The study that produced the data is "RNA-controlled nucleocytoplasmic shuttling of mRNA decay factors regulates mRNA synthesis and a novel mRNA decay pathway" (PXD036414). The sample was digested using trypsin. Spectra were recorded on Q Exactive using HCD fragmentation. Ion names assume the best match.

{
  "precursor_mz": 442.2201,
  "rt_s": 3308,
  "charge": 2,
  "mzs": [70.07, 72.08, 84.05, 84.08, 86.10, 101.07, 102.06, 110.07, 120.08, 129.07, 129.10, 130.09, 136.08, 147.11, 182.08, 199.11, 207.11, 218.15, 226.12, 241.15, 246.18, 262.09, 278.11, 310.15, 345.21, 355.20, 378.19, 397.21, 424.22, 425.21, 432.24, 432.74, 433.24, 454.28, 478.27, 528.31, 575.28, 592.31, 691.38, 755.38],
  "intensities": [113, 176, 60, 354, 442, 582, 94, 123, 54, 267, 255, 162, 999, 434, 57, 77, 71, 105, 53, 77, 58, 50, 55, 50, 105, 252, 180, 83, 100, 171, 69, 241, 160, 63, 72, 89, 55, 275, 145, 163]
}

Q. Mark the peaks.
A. 84.08 (immonium K-NH3), 86.10 (immonium L/I), 101.07 (a2), 129.07 (b2), 129.10 (y1-H2O), 130.09 (y1-NH3), 136.08 (immonium Y), 147.11 (y1), 218.15 (y2), 262.09 (internal NM[+15.9949]), 278.11 (internal YN), 378.19 (y6^2), 478.27 (y4), 528.31 (y5-CH4SO), 575.28 (y5-NH3), 592.31 (y5), 691.38 (y6-CH4SO), 755.38 (y6)

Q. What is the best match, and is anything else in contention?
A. GAYNM[+15.9949]IAK
Chance of being right: 99%
Other contenders: none close

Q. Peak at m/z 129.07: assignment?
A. mz=129.07; ion=b2; description=the first 2 residues (GA), charge 1+

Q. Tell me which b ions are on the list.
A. b2.

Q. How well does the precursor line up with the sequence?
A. Theory gives m/z 442.2207; the error is then -1.5 ppm.

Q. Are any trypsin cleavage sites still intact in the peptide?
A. Missed cleavages: none.